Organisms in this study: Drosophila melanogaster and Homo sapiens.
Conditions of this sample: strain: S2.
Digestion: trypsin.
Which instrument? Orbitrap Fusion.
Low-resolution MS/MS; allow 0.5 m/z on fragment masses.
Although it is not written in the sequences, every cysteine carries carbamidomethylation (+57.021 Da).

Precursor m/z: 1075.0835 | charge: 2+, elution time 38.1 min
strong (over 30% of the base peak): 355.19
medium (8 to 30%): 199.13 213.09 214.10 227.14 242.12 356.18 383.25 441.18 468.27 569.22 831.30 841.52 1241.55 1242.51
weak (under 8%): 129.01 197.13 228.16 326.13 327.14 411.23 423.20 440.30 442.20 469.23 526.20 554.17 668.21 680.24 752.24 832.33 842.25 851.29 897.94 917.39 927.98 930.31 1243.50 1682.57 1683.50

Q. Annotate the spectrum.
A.
mz,ion
441.18,y3
569.22,y4
668.21,y5
831.30,y6
930.31,y7
1241.55,y10
841.52,y14^2
897.94,y15^2
227.14,b2
355.19,b3
468.27,b4
680.24,b6
129.01,y1-H2O
423.20,y3-H2O
199.13,a2
440.30,a4
356.18,b3 isotope
442.20,y3 isotope
469.23,b4 isotope
832.33,y6 isotope
1242.51,y10 isotope

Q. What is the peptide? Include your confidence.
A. LLQLPDIDPTLVYVQYMK (confidence 0.99)